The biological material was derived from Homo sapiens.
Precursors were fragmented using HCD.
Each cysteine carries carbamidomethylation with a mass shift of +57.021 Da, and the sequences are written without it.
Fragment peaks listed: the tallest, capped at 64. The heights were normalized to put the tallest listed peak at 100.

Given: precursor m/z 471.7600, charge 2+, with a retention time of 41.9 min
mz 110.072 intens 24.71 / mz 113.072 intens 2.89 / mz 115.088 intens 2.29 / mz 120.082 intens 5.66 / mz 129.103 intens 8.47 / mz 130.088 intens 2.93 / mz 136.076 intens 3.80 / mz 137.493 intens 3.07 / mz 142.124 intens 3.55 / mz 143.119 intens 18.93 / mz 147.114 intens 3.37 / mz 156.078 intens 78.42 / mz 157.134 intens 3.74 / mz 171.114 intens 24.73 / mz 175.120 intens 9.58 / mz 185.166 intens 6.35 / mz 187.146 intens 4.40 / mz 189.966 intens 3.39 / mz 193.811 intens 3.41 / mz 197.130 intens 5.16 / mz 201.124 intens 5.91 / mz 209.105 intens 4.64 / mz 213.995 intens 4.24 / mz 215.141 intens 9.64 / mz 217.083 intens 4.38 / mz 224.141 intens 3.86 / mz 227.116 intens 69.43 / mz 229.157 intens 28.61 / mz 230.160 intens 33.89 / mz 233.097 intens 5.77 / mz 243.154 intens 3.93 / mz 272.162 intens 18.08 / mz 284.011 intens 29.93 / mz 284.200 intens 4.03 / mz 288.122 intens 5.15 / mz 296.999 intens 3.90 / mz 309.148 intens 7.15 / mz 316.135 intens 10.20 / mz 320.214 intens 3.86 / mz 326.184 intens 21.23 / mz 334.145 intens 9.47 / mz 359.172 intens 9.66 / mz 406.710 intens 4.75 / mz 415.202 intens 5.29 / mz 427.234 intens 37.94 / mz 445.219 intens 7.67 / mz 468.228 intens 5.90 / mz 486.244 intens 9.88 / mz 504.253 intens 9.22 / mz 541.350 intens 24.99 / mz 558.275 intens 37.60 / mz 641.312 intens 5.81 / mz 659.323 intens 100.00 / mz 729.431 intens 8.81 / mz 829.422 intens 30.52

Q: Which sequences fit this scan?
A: LGITMTVAH
Confidence in the match: 99%
Not ruled out: n/a

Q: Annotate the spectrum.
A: {"156.08": "y1", "227.12": "y2", "326.18": "y3", "427.23": "y4", "558.28": "y5", "659.32": "y6", "829.42": "y8", "171.11": "b2", "284.20": "b3", "209.11": "y2-H2O", "641.31": "y6-H2O", "143.12": "a2", "187.15": "internal-IT-CO", "197.13": "internal-IT-H2O", "201.12": "internal-TV", "215.14": "internal-IT", "233.10": "internal-TM", "272.16": "internal-GIT", "316.14": "internal-TMT-H2O", "334.15": "internal-TMT", "110.07": "Imm-H"}

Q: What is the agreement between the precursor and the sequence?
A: Computed m/z 471.7575, giving +5.3 ppm error.

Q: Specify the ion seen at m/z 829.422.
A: Assignment for m/z 829.422: y8, i.e. the last 8 residues (GITMTVAH), charge 1+.

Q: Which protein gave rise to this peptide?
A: Endoplasmic reticulum aminopeptidase 1 (ERAP1, Q9NZ08), residues 345 to 353.